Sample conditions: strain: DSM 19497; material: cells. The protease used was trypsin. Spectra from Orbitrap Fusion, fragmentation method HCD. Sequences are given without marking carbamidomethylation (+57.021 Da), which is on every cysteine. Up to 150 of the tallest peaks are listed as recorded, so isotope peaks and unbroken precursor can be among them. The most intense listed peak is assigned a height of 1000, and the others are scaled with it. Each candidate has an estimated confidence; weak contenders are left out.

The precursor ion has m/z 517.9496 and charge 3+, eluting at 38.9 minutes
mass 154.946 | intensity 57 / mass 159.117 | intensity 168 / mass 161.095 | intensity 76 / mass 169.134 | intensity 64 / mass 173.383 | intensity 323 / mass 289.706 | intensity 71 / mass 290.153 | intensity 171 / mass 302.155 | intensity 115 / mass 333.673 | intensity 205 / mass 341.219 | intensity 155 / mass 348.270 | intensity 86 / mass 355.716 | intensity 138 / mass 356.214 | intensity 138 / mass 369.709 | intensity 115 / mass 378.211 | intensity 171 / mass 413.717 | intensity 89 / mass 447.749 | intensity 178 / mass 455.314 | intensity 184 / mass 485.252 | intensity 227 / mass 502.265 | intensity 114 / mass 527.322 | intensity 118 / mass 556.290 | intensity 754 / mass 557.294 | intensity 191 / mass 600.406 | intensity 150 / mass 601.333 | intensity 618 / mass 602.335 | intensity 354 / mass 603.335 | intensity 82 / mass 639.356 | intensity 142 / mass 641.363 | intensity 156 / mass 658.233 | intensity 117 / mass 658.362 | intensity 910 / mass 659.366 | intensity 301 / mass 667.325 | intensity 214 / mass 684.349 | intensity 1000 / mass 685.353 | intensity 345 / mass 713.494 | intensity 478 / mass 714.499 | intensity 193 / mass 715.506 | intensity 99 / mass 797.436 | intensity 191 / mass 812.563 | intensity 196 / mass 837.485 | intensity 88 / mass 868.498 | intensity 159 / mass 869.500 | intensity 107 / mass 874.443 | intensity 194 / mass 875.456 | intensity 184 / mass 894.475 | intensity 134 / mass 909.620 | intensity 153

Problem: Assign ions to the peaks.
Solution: 485.252 = y3 +YFR, 556.290 = y4 +A, 684.349 = y5 +Q, 797.436 = y6 +L, 447.749 = y7(2+) +P, 527.322 = b5, 658.362 = b6 +M, 378.211 = b7(2+) +P, 868.498 = b8 +L, 667.325 = y5-17, 557.294 = y4 isotope, 659.366 = b6 isotope, 685.353 = y5 isotope, 869.500 = b8 isotope

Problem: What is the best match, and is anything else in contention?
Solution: GVKLEMPLQAYFR
Probability correct: 99%

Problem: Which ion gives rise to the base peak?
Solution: At m/z 684.349 the ion is y5, which denotes the last 5 residues (QAYFR), charge 1+.

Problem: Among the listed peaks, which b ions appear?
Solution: b5, b6, b7 and b8.